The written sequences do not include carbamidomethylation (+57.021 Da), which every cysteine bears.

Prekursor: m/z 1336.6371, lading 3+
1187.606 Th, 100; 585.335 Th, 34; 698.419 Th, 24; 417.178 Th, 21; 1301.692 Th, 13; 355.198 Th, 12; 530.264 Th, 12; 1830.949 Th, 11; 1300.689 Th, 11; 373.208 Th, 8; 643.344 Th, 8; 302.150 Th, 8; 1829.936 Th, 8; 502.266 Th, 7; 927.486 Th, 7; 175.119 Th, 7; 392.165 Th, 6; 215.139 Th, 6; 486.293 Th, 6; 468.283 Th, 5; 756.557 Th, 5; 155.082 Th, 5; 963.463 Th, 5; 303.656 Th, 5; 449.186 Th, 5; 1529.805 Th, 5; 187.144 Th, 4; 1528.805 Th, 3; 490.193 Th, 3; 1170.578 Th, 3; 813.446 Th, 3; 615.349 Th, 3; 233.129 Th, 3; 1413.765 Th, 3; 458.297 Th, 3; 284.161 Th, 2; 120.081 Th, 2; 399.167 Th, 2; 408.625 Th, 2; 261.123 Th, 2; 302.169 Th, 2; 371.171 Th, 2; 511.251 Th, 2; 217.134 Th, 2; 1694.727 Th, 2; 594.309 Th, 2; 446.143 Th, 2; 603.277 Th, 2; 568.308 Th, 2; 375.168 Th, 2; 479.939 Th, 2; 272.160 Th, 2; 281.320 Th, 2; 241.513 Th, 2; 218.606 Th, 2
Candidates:
* TLSAISSSTDPTSYDGFGPFM[Oxidation]PGFDIIPYNDLPALER (90%)
Modified residues: oxidation on M21 | Theoretical neutral mass: 4006.8823 Da | Precursor mass error: +1.8 ppm | Explained intensity: 90% | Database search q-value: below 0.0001 | Species: Homo sapiens | Measured neutral mass: 4006.889 Da | Residues whose order the peaks leave open: T1-L2, S6-D10, P11-M21, P22-F24, P28-Y29, P33-E36
Peak labels: 175.119 is y1, 585.335 is y5, 698.419 is y6, 813.446 is y7, 927.486 is y8, 1187.606 is y10, 594.309 is y10^2, 1300.689 is y11, 1413.765 is y12, 1528.805 is y13, 1829.936 is y16, 215.139 is b2, 302.169 is b3, 373.208 is b4, 486.293 is b5, 963.463 is b10, 568.308 is y5-17, 1170.578 is y10-17, 284.161 is b3-18, 355.198 is b4-18, 468.283 is b5-18, 187.144 is a2, 458.297 is a5, 155.082 is int. GP, 233.129 is int. PY-28, 261.123 is int. PY, 272.160 is int. LSA, 302.150 is int. FGP, 375.168 is int. PYN, 392.165 is int. PFM[Oxidation], 417.178 is int. PGFD, 449.186 is int. GPFM[Oxidation], 490.193 is int. PYND, 530.264 is int. PGFDI, 603.277 is int. PYNDL, 643.344 is int. PGFDII, 120.081 is imm. F, 1301.692 is y11 iso1, 1529.805 is y13 iso1, 1830.949 is y16 iso1

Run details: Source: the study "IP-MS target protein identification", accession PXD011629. Digestion was done with trypsin. Fragmentation: HCD.